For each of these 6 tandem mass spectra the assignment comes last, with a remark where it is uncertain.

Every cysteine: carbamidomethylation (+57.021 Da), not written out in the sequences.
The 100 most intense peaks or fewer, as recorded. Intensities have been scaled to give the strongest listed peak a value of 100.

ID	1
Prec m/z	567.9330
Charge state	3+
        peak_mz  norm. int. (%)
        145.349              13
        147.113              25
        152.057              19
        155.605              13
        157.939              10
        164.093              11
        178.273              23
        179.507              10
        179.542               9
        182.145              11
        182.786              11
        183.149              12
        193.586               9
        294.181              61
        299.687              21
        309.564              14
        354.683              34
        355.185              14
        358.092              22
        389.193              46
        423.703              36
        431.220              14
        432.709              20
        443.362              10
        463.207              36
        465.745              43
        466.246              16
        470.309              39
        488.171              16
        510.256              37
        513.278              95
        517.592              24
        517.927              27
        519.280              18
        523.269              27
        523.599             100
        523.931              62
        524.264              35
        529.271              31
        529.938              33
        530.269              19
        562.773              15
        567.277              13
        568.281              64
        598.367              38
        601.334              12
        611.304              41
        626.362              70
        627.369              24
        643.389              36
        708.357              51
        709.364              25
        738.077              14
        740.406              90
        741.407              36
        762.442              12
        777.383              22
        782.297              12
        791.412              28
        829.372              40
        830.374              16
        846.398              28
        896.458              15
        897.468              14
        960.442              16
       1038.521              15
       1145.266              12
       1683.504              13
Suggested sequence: LRENLNSS(+79.97)PTSEFK
Conf.: 90%
Other candidates: LRENLNS(+79.97)SPTSEFK, probability 5%
PTMs: phosphorylation on S8
Calculated mass: 1700.7771 Da
Precursor mass error: +0.1 ppm
Residues whose order the peaks leave open: L1-N4, S7-S8, S11-E12
Fragment ions under the best match:
m/z 147.113: y1
m/z 294.181: y2
m/z 354.683: y6++
m/z 355.185: y6++ isotope
m/z 389.193: y7-H3PO4++
m/z 432.709: y8-H3PO4++
m/z 510.256: y4
m/z 513.278: b4
m/z 598.367: a5
m/z 611.304: y5
m/z 626.362: b5
m/z 627.369: b5 isotope
m/z 708.357: y6
m/z 709.364: y6 isotope
m/z 740.406: b6
m/z 741.407: b6 isotope
m/z 777.383: y7-H3PO4
m/z 896.458: b8-H3PO4
m/z 897.468: b8-H3PO4 isotope

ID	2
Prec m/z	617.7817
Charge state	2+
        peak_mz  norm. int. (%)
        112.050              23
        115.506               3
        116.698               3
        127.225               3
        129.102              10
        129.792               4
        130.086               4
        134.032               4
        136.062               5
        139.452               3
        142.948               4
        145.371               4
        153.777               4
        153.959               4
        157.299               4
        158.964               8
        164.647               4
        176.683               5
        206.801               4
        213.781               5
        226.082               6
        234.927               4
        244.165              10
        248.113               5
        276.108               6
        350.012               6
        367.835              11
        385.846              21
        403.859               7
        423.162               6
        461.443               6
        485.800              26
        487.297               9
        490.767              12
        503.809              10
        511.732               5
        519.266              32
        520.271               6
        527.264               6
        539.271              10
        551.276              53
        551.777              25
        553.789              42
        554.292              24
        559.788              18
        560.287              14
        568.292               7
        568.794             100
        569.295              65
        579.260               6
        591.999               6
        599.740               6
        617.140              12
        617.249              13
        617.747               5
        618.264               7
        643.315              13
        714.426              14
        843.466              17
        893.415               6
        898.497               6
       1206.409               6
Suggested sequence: S(+79.97)SHENLSRPK
Conf.: 65%
Other candidates: SS(+79.97)HENLSRPK, probability 35%
Fragment ions under the best match:
m/z 129.102: y1-H2O
m/z 130.086: y1-NH3
m/z 244.165: y2
m/z 423.162: b4-H3PO4
m/z 487.297: y4
m/z 490.767: y8++
m/z 568.794: prec-H3PO4++
m/z 569.295: prec-H3PO4++ isotope
m/z 714.426: y6
m/z 843.466: y7
m/z 893.415: b8-H3PO4

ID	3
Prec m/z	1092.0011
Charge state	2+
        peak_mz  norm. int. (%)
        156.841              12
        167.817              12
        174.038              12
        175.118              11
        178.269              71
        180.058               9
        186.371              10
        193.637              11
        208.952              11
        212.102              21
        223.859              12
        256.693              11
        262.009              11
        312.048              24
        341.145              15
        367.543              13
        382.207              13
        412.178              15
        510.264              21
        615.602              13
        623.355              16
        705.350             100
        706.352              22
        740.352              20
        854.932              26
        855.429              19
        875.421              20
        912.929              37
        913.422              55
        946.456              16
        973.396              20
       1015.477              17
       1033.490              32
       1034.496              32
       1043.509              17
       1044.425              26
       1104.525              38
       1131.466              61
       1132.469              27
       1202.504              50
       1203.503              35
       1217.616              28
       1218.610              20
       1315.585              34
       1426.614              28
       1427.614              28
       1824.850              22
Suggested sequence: none found

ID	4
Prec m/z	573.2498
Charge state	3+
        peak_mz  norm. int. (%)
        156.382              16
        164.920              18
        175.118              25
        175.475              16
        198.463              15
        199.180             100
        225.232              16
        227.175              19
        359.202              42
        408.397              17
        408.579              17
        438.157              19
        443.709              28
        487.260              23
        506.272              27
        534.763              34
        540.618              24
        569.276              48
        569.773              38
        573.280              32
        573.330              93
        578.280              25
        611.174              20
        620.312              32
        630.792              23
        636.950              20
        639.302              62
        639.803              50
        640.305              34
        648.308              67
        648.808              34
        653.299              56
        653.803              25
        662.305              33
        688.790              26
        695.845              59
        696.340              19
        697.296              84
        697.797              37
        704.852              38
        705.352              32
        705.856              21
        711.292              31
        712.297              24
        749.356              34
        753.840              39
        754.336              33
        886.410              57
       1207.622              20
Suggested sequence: ILS(+79.97)ASS(+79.97)IHENFPSR
Conf.: 80%
Other candidates: ILS(+79.97)AS(+79.97)SIHENFPSR, probability 10%; ILSAS(+79.97)S(+79.97)IHENFPSR, probability 5%
Fragment ions under the best match:
m/z 175.118: y1
m/z 199.180: a2
m/z 227.175: b2
m/z 359.202: y3
m/z 443.709: y7++
m/z 506.272: y4
m/z 534.763: y9-H3PO4++
m/z 578.280: y10-H3PO4++
m/z 620.312: y5
m/z 697.296: y12-H3PO4++
m/z 697.797: y12-H3PO4++ isotope
m/z 749.356: y6
m/z 753.840: y13-H3PO4++
m/z 754.336: y13-H3PO4++ isotope
m/z 886.410: y7

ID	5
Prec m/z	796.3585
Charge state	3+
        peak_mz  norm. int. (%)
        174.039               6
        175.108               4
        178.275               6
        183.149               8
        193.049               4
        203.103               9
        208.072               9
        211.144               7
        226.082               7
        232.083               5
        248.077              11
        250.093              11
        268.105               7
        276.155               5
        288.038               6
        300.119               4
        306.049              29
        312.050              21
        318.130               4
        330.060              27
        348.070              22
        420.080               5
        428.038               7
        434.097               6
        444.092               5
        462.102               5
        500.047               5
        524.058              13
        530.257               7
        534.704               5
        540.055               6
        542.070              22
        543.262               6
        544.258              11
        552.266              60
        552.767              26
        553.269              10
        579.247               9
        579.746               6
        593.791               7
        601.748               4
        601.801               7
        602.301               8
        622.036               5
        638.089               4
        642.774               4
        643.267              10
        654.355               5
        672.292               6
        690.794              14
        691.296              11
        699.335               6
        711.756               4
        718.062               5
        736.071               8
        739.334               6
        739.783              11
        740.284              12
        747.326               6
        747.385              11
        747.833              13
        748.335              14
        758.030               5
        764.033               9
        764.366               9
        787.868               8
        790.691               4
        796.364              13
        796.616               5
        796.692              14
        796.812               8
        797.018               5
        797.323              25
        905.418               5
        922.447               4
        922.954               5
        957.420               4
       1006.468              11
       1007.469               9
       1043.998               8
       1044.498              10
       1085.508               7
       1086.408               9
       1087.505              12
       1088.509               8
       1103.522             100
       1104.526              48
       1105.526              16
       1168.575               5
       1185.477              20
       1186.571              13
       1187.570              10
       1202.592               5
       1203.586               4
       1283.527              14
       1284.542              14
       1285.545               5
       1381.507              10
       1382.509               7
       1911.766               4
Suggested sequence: not identified

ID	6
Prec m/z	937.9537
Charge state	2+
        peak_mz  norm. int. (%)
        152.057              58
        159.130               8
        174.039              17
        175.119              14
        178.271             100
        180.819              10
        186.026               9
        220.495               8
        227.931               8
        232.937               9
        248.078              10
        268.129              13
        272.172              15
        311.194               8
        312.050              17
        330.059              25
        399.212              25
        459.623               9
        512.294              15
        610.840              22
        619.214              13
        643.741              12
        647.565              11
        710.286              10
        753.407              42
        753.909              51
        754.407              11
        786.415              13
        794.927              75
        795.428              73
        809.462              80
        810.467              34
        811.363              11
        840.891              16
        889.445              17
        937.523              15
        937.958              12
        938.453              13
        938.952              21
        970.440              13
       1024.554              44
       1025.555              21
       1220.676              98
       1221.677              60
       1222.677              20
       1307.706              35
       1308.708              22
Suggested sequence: STT(+79.97)PTSPVSQPSIISHR
Conf.: 85%
Other candidates: S(+79.97)TTPTSPVSQPSIISHR, probability 10%
PTMs: phosphorylation on T3
Calculated mass: 1873.8935 Da
Precursor mass error: -0.4 ppm
Residues whose order the peaks leave open: S1-T3, P4-T5, P7-V8, S9-Q10, P11-I13, S15-H16
Fragment ions under the best match:
m/z 175.119: y1
m/z 399.212: y3
m/z 512.294: y4
m/z 610.840: y11++
m/z 753.407: y14++
m/z 753.909: y14++ isotope
m/z 754.407: y14++ 2nd isotope
m/z 794.927: y15-H3PO4++
m/z 795.428: y15-H3PO4++ isotope
m/z 809.462: y7
m/z 810.467: y7 isotope
m/z 937.958: prec++
m/z 938.453: prec++ isotope
m/z 938.952: prec++ 2nd isotope
m/z 1024.554: y9
m/z 1025.555: y9 isotope
m/z 1220.676: y11
m/z 1221.677: y11 isotope
m/z 1222.677: y11 2nd isotope
m/z 1307.706: y12
m/z 1308.708: y12 isotope

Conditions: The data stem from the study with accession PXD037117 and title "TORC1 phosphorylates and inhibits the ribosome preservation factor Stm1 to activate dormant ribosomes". Species in the dataset: Saccharomyces cerevisiae and Homo sapiens. Data acquired on Orbitrap Fusion Lumos.